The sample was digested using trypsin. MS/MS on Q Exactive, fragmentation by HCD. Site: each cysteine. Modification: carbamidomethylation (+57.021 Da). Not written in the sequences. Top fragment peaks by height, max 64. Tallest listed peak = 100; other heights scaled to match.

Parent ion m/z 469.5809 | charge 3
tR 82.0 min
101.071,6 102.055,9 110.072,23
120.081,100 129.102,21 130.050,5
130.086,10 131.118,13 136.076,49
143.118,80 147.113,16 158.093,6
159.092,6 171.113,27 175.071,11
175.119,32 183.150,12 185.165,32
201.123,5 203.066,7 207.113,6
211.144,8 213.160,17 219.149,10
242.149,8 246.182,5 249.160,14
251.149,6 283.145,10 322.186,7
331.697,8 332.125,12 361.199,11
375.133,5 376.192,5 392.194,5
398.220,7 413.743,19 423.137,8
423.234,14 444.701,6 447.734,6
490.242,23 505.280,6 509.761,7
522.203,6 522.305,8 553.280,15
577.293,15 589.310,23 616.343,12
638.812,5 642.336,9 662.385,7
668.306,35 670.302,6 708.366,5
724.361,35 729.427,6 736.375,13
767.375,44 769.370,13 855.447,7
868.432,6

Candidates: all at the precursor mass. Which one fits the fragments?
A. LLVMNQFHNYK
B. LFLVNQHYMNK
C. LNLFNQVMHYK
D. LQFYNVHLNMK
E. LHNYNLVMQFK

The answer is D, LQFYNVHLNMK. Matched ions (b and y): 1 for A, 2 for B, 1 for C, 7 for D and 3 for E.

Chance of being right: 0.99
Peaks accounted for: y1 at 147.113, y3 at 392.194, y4 at 505.280, y5 at 642.336, y7 at 855.447, y8(2+) at 509.761, b2 at 242.149, y1-H2O at 129.102, y1-NH3 at 130.086, y10-NH3(2+) at 638.812, imm. Q at 101.071, imm. H at 110.072, imm. F at 120.081, imm. Y at 136.076